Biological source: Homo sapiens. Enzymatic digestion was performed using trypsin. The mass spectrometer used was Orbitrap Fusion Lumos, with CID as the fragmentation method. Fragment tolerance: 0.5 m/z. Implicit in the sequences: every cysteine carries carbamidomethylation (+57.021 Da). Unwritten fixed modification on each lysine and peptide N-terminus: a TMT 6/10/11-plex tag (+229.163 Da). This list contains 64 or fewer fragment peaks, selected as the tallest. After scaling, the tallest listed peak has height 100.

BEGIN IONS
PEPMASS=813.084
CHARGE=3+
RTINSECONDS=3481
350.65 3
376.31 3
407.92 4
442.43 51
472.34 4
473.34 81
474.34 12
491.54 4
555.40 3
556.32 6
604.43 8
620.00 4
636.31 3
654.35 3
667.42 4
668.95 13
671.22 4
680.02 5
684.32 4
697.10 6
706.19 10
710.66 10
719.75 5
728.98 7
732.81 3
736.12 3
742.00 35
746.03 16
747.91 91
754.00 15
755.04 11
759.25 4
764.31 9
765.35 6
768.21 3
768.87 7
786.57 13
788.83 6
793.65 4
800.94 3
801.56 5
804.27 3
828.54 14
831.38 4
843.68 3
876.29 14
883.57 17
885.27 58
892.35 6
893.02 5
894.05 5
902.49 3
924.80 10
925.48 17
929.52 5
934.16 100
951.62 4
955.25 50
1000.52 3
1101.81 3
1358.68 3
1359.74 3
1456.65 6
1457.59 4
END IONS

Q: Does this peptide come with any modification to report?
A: Yes. What should be reported: phosphorylation on S4 and phosphorylation on T12.

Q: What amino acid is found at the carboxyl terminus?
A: Lysine, written K.

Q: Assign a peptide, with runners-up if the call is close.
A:
* KLNS[Phospho]PEETAFQT[Phospho]PK (high, 99%)

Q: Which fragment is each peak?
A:
mz,ion
934.16,b(12)-H3PO4²⁺
473.34,y(2)
442.43,b(4)-H3PO4²⁺
883.57,b(4)-H3PO4 or b(11)-H2O²⁺
746.03,b(9)-H2O²⁺
828.54,b(10)²⁺
786.57,a(3)
668.95,b(7)²⁺
474.34,y(2) M+1
710.66,b(8)-H2O²⁺
706.19,b(9)-H3PO4²⁺
764.31,y(4)-H2O
604.43,b(6)²⁺
728.98,y(10)²⁺
556.32,y(3)-H3PO4
1456.65,y(10)
929.52,y(5)
680.02,y(10)-H3PO4²⁺
684.32,y(4)-H3PO4
620.00,b(7)-H3PO4²⁺
831.38,y(5)-H3PO4
407.92,b(3)²⁺
1457.59,y(10) M+1
1358.68,y(10)-H3PO4
1000.52,y(6)
376.31,y(1)
636.31,y(3)-H2O
843.68,b(11)-H3PO4²⁺
902.49,y(6)-H3PO4
555.40,b(6)-H3PO4²⁺
654.35,y(3)

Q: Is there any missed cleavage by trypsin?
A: 1, on the C-terminal side of K1.

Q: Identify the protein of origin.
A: Nucleoporin NDC1 (NDC1, Q9BTX1), residues 403 to 416.